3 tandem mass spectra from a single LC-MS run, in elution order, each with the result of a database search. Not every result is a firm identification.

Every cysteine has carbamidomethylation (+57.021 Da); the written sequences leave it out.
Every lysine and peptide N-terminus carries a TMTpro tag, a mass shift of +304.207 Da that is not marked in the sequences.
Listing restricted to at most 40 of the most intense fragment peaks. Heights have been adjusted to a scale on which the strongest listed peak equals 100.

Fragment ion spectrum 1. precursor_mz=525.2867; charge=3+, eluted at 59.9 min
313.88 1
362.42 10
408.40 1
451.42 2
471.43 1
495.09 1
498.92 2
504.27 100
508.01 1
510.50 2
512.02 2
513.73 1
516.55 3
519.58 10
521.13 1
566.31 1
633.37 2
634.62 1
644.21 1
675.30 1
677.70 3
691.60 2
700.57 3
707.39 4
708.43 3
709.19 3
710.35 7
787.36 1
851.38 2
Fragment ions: 633.37 y5 | 851.38 y7 +AM(ox) | 362.42 b3^2 +RFD | 700.57 b9^2 | 691.60 b9-H2O^2
Sequence: RFDAM(ox)PFTLR (35%)

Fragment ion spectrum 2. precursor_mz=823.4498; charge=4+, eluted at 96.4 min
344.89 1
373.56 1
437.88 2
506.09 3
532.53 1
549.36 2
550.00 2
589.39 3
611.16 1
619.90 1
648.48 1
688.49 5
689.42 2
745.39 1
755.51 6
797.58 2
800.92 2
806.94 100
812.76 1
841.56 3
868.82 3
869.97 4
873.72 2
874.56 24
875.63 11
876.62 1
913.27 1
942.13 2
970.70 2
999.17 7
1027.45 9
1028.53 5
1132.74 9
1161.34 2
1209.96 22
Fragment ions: 549.36 y10^2 | 869.97 y17^2 | 1027.45 y22^2 | 868.82 y28^3 | 589.39 b4 | 688.49 b5 +V | 874.56 b7 +GE | 689.42 b5 13C | 875.63 b7 13C
Sequence: GGLGVGEPGPLGGGGSGGPQMGLPPPPPALRPR (90%)
Mass error: +0.7 ppm
Explained intensity: 26%
From protein: PDZ domain-containing protein GIPC1 (GIPC1, O14908)

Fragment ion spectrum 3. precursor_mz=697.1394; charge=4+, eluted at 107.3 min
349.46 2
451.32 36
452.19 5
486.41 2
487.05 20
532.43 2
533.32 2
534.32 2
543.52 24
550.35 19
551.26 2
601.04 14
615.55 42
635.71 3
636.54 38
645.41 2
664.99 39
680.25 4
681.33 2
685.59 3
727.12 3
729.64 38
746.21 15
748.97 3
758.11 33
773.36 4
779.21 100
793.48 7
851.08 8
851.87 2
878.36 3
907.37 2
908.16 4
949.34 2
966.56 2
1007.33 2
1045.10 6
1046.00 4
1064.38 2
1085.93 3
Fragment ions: 451.32 y1 +K | 550.35 y2 +V | 349.46 y3^2 +F | 615.55 y8^2 | 758.11 y11^2 +GEV | 793.48 y12^2 +A | 851.08 y13^2 +D | 907.37 y14^2 +I | 645.41 b3 +NII | 773.36 b4 +Q | 487.05 b6^2 +QA | 543.52 b7^2 +I | 601.04 b8^2 +D | 636.54 b9^2 +A | 664.99 b10^2 +G | 779.21 b12^2 +EV | 1045.10 b17^2 | 748.97 y11-H2O^2 | 729.64 y10^2 or b11^2 | 452.19 y1 13C | 551.26 y2 13C
Sequence: NIIQQAIDAGEVPSYNAFVK (99%)
Mass error: -0.8 ppm
Explained intensity: 88%
From protein: DnaJ homolog subfamily C member 9 (DNAJC9, Q8WXX5)

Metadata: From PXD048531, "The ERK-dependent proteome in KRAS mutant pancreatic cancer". This one is from Homo sapiens. The study maps ERK-dependent protein and phosphosite changes in KRAS mutant pancreatic cancer cell lines treated with the selective ERK1/2 inhibitor SCH772984 or DMSO for 1 and 24 h. Each cell line forms one TMTpro 16-plex set (quadruplicates per condition and time), fractionated by high-pH reversed phase and analysed for global proteome and Fe-NTA/TiO2-enriched phosphoproteome. Urea lysis, reduction/alkylation, LysC/trypsin digestion, TMTpro 16-plex labelling, high-pH RP fractionation (24 proteome fractions; Fe-NTA then TiO2 phosphoenrichment), nanoLC C18 120 min on Orbitrap Fusion Lumos, SPS-MS3 for proteome, HCD MS2 for phosphoproteome. The sample: material: cultured cells; health: pancreatic ductal adenocarcinoma (KRAS mutant); extract: total peptides (global proteome); multiplexed conditions: SCH772984 1 uM vs vehicle (DMSO), 1 h and 24 h; fraction: 15. Protein digestion was performed with trypsin. Mass spectrometer: Orbitrap Fusion Lumos. Fragmentation method: CID. Fragment tolerance: 0.5 m/z.